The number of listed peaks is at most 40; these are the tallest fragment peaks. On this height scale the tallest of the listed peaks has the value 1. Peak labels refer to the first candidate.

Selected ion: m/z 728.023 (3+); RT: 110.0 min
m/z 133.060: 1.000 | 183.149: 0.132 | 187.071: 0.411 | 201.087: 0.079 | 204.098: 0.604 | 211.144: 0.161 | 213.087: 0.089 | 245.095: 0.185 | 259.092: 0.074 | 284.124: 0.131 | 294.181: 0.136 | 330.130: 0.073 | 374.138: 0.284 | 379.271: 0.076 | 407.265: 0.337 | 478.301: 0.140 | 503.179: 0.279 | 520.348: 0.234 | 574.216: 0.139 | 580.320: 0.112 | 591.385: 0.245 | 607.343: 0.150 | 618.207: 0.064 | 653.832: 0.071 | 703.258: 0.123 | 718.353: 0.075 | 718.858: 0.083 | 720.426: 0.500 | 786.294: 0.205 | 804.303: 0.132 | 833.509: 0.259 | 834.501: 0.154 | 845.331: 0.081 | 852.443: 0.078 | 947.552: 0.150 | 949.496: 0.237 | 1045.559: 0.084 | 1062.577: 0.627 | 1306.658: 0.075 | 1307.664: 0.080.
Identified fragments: y1 (133.060), y2 (204.098), b2 (211.144), b4 (407.265), b5 (520.348), b6 (591.385), b7 (720.426), b8 (833.509), b9 (947.552), b10 (1062.577), b12 (1306.658), y2-NH3 (187.071), b10-NH3 (1045.559), a2 (183.149), a4 (379.271), int(AE) (201.087), int(DP) (213.087), int(PM(+15.99)) (245.095), int(EE) (259.092), int(PPV) (294.181), int(EEA) (330.130), int(PM(+15.99)E) (374.138), int(PPVLA) (478.301), int(PM(+15.99)EE) (503.179), int(PM(+15.99)EEA) (574.216), int(PPVLAE) (607.343), int(PM(+15.99)EEAE) (703.258), b12 isotope (1307.664)
What it could be:
  IPPVLAELNDPM(+15.99)EEAETIAN | 99%
Calculated mass: 2181.0511 Da; Precursor neutral mass: 2181.047 Da; Termini: one end was not made by the enzyme

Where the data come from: Material from Arabidopsis thaliana was analysed. Sample conditions: genotype: DCS2 overexpression (YFP tag); treatment: immunoprecipitation bait DCS2 (YFP tag). The protease here was trypsin. The instrument was Orbitrap Fusion, and the fragmentation method was HCD.